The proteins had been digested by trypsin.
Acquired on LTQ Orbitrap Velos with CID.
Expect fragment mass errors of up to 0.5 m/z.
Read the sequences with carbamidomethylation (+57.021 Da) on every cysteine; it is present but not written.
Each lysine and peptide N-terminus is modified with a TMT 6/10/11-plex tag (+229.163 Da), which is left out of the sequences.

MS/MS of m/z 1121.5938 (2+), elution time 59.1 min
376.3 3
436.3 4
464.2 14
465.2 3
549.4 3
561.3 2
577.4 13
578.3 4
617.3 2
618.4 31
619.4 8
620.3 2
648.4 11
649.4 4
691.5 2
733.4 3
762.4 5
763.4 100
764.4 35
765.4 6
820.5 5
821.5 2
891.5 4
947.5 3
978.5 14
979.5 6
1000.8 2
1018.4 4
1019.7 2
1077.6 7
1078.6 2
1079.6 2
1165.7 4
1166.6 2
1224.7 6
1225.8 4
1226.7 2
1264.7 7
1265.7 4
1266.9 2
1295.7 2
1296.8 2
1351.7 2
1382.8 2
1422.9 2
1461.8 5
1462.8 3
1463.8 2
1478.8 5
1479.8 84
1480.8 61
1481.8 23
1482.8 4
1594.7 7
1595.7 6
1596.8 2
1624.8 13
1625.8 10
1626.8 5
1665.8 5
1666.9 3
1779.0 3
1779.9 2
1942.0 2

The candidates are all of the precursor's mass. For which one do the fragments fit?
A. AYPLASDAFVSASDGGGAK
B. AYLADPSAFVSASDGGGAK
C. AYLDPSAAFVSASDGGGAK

B (AYLADPSAFVSASDGGGAK). Count the b and y ions that match: 21 for A, 28 for B and 23 for C.

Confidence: 99%
Marked peaks: y1 at 376.3, a2 at 436.3, b2 at 464.2, b2 M+1 at 465.2, a3 at 549.4, y4 at 561.3, b3 at 577.4, b3 M+1 at 578.3, y5 at 618.4, y5 M+1 at 619.4, b4 at 648.4, b4 M+1 at 649.4, y6 at 733.4, b5 at 763.4, b5 M+1 at 764.4, y7 at 820.5, y7 M+1 at 821.5, y8 at 891.5, b7 at 947.5, y9 at 978.5, y9 M+1 at 979.5, b8 at 1018.4, y10 at 1077.6, y10 M+1 at 1078.6, b9 at 1165.7, b9 M+1 at 1166.6, y11 at 1224.7, y11 M+1 at 1225.8, b10 at 1264.7, b10 M+1 at 1265.7, y12 at 1295.7, y12 M+1 at 1296.8, b11 at 1351.7, y14-H2O at 1461.8, y14 at 1479.8, y14 M+1 at 1480.8, y15 at 1594.7, y15 M+1 at 1595.7, b14 at 1624.8, b14 M+1 at 1625.8, y16 at 1665.8, y16 M+1 at 1666.9, y17 at 1779.0, y17 M+1 at 1779.9, y18 at 1942.0